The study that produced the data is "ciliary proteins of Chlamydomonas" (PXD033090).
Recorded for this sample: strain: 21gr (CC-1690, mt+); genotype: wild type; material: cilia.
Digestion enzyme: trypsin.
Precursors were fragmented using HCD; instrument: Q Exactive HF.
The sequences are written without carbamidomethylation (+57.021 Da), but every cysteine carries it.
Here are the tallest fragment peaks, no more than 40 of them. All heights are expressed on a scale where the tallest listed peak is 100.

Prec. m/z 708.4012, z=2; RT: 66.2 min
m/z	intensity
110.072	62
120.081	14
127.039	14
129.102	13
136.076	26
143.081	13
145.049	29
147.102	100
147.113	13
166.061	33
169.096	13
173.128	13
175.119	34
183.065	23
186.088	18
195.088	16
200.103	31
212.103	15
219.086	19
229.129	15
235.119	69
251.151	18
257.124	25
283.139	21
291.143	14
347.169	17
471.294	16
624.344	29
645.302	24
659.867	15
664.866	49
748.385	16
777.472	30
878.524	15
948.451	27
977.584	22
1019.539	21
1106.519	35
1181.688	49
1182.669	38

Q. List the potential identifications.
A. PHGFVTPLHLAAR (confidence 0.99)

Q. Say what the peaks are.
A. imm(H) (110.07), imm(F) (120.08), y(1) (175.12), y(2)-NH3 (229.13), b(2) (235.12), y(12) 2+ (659.87), y(7) (777.47), y(8) (878.52), y(9) (977.58), y(11) (1181.69)

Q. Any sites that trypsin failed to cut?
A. No.

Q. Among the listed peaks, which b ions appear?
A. b2.